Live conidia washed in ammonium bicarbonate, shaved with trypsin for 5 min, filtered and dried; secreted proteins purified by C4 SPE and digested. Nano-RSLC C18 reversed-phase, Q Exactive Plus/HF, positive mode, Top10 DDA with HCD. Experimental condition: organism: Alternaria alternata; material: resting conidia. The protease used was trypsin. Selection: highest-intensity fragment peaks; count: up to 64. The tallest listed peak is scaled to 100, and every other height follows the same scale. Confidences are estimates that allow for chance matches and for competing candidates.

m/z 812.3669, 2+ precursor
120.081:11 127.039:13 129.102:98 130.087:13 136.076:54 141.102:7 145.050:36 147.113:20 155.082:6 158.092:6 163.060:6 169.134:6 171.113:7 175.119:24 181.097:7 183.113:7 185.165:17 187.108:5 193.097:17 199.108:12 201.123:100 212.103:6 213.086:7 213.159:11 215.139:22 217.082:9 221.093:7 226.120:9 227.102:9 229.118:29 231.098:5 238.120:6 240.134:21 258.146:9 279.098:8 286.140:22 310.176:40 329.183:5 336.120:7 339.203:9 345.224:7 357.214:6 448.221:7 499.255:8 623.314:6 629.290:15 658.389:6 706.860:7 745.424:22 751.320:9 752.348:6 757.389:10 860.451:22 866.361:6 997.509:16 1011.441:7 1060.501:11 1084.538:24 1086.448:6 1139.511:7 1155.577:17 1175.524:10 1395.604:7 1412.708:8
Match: DIGYDSSEKGFDYK
Conf.: very likely
Molecular formula: C72H102N16O27
Theoretical neutral mass: 1622.7100 Da
Error: +5.7 ppm
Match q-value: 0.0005
Neutral mass: 1622.719 Da
Stretches of unproven order: D1-I2, S6-E8, G10-D12
What each peak is: 201.123 a2+ | 129.102 y1-H2O+ | 136.076 immonium Y | 310.176 y2+ | 229.118 b2+ | 286.140 b3+ | 147.113 y1+ | 629.290 y5+ | 130.087 y1-NH3+ | 120.081 immonium F | 1060.501 y9+ | 1175.524 y10+ | 757.389 y6+ | 258.146 a3+ | 336.120 int(GYD) | 448.221 int(KGFD) | 1395.604 y12+